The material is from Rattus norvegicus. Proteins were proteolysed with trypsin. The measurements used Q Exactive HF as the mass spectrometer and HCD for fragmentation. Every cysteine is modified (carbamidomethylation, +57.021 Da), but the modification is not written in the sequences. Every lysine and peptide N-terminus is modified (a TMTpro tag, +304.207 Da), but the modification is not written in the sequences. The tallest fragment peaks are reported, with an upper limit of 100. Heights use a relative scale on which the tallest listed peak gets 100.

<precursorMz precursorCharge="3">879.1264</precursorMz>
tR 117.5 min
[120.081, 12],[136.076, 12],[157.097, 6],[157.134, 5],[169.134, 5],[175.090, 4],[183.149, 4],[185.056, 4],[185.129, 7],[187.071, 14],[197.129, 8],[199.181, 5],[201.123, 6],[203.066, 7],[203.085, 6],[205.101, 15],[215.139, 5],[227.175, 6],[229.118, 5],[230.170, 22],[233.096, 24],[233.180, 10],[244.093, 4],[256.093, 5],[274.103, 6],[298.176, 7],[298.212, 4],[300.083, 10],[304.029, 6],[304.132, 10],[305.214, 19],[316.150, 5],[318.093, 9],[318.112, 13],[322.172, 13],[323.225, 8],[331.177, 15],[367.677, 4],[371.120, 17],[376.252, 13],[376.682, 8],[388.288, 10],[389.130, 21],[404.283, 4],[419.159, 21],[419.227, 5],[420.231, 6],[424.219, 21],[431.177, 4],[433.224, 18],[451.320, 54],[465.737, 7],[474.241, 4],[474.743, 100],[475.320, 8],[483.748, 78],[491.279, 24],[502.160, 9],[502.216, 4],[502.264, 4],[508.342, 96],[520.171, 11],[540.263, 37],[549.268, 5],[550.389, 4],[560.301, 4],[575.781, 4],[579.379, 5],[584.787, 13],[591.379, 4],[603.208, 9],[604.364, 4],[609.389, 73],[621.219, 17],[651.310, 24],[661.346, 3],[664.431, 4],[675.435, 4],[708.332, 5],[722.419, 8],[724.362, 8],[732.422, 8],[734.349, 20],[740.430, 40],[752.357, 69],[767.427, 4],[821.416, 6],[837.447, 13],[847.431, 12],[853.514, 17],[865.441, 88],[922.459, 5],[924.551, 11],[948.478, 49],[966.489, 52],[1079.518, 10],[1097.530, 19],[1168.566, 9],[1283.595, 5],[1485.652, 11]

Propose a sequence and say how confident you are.
ADCTITMADSDLLALMTGK (prob. 0.99)

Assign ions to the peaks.
y1 +K = 451.320 | y2 +G = 508.342 | y3 +T = 609.389 | y4 +M = 740.430 | y5 +L = 853.514 | y6 +A = 924.551 | b1 +A = 376.252 | b2 +D = 491.279 | b3 +C = 651.310 | b4 +T = 752.357 | b5 +I = 865.441 | b6 +T = 966.489 | b7 +M = 1097.530 | b8 +A = 1168.566 | b9 +D = 1283.595 | b11 +SD = 1485.652 | y3-H2O = 591.379 | y4-H2O = 722.419 | b4-H2O = 734.349 | b5-H2O = 847.431 | b6-H2O = 948.478 | b7-H2O = 1079.518 | a4 = 724.362 | a5 = 837.447 | internal-LA-CO = 157.134 | internal-MA-CO = 175.090 | internal-DS-H2O = 185.056 | internal-LA = 185.129 | internal-AD = 187.071 | internal-TI-H2O = 197.129 | internal-LL-CO = 199.181 | internal-DL-CO = 201.123 | internal-DS = 203.066 | internal-MA = 203.085 | internal-TM-CO = 205.101 | internal-TI = 215.139 | internal-LL = 227.175 | internal-DL = 229.118 | internal-TM = 233.096 | internal-ADS-H2O = 256.093 | internal-ADS = 274.103 | internal-LLA = 298.212 | internal-DSD-H2O = 300.083 | internal-TMA = 304.132 | internal-SDL = 316.150 | internal-DSD = 318.093 | internal-MAD = 318.112 | internal-ADSD = 389.130 | internal-TMAD = 419.159 | internal-DSDL = 431.177 | whole tag = 305.214

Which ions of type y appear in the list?
y1, y2, y3, y4, y5 and y6.